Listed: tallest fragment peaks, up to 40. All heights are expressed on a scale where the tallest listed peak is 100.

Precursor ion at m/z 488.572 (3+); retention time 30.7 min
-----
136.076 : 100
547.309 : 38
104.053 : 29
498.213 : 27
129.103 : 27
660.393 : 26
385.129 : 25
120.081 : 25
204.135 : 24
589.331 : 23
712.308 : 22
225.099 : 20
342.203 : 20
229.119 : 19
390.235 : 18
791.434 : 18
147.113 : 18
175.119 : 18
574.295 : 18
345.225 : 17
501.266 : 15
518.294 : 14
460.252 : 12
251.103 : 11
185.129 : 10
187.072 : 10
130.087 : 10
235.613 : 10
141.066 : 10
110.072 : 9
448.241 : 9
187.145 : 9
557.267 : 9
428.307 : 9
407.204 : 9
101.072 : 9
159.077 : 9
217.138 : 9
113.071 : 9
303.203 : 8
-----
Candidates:
1) SHC[+57.0215]LVDYAQSVGK	near certain
Mods: carbamidomethylation on C3
Calculated mass: 1462.6875 Da
Bond coverage: 10 of 12
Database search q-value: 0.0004
Protein: Uncharacterized protein LOC116296472 (LOC116296472, A0A6P8I5T8)
Position in protein: 106-118
Order not fixed by the main ion series: S1-H2, V5-D6
Assignments:
* 136.08 = immonium Y
* 498.21 = b4
* 129.10 = y1-H2O
* 385.13 = b3
* 204.14 = y2
* 589.33 = y6
* 712.31 = b6
* 225.10 = b2
* 390.24 = y4
* 147.11 = y1
* 501.27 = y5-NH3
* 518.29 = y5
* 130.09 = y1-NH3
* 110.07 = immonium H
* 101.07 = immonium Q
* 303.20 = y3

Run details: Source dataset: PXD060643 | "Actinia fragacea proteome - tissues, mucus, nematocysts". The analysed material came from Actinia fragacea. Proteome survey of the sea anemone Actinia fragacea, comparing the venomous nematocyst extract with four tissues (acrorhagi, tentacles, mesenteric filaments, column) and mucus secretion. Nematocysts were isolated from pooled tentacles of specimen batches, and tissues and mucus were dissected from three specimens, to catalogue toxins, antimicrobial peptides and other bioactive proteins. The sample: extract: SDT buffer protein extract, trypsin digest. The enzyme used for digestion was trypsin. Fragmentation: HCD; instrument: Q Exactive HF.